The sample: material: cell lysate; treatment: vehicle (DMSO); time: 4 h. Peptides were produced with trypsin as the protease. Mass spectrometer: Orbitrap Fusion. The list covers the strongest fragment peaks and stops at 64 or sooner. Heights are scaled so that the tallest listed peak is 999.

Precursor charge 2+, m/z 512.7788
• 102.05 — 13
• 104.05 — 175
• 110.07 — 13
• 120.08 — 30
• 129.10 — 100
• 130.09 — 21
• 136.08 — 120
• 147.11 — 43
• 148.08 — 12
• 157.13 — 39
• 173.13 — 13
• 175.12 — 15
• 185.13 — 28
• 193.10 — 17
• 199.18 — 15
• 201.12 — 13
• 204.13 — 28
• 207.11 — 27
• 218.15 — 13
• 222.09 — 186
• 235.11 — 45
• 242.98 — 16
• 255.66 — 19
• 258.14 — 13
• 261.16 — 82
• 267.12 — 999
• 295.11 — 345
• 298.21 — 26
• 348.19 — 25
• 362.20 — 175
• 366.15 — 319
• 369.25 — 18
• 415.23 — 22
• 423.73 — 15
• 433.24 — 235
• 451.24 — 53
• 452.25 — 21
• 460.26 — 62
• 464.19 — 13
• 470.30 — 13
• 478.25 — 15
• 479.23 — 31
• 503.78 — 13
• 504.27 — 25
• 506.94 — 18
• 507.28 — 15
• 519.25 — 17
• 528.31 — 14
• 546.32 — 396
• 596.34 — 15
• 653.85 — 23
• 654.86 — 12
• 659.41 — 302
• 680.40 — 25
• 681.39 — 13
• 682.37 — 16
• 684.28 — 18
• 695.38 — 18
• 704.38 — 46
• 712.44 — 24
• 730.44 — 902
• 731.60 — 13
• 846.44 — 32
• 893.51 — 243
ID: MYAIIATGGK
Est. probability: 99%
Theoretical neutral mass: 1023.5423 Da | Precursor mass error: +0.7 ppm | Explained intensity: 86% | Neutral mass: 1023.543 Da
Interpreted peaks:
- immonium M, 104.05
- y1-18, 129.10
- y1-17, 130.09
- immonium Y, 136.08
- y1, 147.11
- internal-AI-28, 157.13
- internal-AI, 185.13
- y2, 204.13
- internal-YA-28, 207.11
- internal-YA, 235.11
- y3, 261.16
- a2, 267.12
- b2, 295.11
- internal-AII, 298.21
- internal-YAI, 348.19
- y4, 362.20
- b3, 366.15
- internal-AIIA, 369.25
- y5-18, 415.23
- y5, 433.24
- a4, 451.24
- b4, 479.23
- p-18(2+), 503.78
- p-17(2+), 504.27
- y6-18, 528.31
- y6, 546.32
- y7, 659.41
- y8-18, 712.44
- y8, 730.44
- y9, 893.51